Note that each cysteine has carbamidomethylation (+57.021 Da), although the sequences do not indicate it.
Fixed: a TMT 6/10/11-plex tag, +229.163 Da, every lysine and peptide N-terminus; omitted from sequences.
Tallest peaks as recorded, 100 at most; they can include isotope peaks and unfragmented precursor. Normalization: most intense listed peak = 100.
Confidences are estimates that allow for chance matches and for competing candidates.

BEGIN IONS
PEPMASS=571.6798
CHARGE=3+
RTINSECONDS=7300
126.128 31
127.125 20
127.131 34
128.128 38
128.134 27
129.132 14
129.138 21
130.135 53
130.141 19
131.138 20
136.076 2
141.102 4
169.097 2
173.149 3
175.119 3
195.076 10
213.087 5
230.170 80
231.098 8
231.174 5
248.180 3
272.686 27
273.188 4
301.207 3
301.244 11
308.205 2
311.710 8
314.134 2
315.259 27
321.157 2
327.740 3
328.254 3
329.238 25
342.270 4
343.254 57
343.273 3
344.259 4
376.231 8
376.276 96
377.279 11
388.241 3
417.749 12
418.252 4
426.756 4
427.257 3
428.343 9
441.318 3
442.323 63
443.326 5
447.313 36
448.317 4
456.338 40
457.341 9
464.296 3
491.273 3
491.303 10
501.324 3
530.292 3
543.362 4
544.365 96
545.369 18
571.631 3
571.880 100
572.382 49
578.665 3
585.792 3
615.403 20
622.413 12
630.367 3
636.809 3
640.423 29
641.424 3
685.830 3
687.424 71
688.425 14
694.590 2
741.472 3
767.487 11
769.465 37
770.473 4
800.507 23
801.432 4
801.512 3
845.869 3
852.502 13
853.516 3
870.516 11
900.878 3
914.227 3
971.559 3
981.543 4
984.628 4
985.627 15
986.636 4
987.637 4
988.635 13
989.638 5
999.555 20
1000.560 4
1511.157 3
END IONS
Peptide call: VLPTETEVAPAK (confidence 99%)
Molecular formula: C72[13C]8H135N15[15N]2O23
Explained intensity: 61%
Backbone bonds with an ion: 10 of 11
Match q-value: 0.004
Protein match: Microtubule-associated protein 4 (MAP4, P27816)
Location: 335-346
Neutral mass: 1712.018 Da
Specificity: one end was not made by the enzyme
Order taken from the database: P3-T4
Fragment ions: 126.128 = tag reporter; 127.125 = tag reporter; 127.131 = tag reporter; 128.128 = tag reporter; 128.134 = tag reporter; 129.132 = tag reporter; 129.138 = tag reporter; 130.135 = tag reporter; 130.141 = tag reporter; 131.138 = tag reporter; 141.102 = int. AP-CO; 169.097 = int. AP; 213.087 = int. TE-H2O; 230.170 = intact tag; 231.098 = int. TE; 231.174 = intact tag iso1; 272.686 = y(3)^2; 273.188 = y(3)^2 iso1; 301.244 = a(1); 308.205 = y(4)^2; 329.238 = b(1); 376.276 = y(1); 377.279 = y(1) iso1; 442.323 = b(2); 443.326 = b(2) iso1; 447.313 = y(2); 448.317 = y(2) iso1; 544.365 = y(3); 545.369 = y(3) iso1; 615.403 = y(4); 622.413 = b(4)-H2O; 640.423 = b(4); 641.424 = b(4) iso1; 741.472 = a(5); 769.465 = b(5); 770.473 = b(5) iso1; 852.502 = b(6)-H2O; 870.516 = b(6); 971.559 = a(7); 981.543 = b(7)-H2O; 999.555 = b(7); 1000.560 = b(7) iso1

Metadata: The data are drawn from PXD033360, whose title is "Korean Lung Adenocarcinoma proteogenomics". Biological source: Homo sapiens. Experimental condition: material: lung tissue; clinical group: never-smoker lung adenocarcinoma without EGFR or ALK alteration; extract: tryptic peptides, high-pH reversed-phase fraction, global proteome; fraction: 12. Enzyme: trypsin. Acquired on Q Exactive with HCD.